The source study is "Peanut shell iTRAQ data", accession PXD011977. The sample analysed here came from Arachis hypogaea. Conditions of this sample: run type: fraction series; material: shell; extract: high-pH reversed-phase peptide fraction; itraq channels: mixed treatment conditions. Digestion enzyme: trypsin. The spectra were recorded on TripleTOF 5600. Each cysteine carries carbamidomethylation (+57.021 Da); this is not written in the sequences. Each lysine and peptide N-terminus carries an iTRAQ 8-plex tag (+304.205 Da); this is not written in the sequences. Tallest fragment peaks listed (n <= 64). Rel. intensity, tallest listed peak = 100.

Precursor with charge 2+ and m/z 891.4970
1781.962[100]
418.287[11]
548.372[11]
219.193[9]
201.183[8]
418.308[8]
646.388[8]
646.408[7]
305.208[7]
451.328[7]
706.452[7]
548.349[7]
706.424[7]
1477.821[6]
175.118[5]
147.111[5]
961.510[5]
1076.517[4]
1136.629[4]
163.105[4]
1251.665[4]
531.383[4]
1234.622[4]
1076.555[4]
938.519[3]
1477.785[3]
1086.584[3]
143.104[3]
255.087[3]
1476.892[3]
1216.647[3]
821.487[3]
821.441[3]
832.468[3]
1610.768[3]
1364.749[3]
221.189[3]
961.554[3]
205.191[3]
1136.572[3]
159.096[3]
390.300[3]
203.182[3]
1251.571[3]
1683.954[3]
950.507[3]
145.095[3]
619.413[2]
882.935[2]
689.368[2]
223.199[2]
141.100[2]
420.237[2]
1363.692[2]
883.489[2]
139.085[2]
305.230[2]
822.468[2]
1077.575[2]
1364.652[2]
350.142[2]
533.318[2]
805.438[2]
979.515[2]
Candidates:
1. IIDWEN[Deamidated]SAPK (confidence 0.70)
2. anything else (confidence 0.30)
Measured neutral mass: 1780.979 Da
Fragment ions:
548.372 y2
619.413 y3
706.452 y4
950.507 y6
1136.572 y7
531.383 b2
646.408 b3
1076.555 b6
1234.622 b8
390.300 a1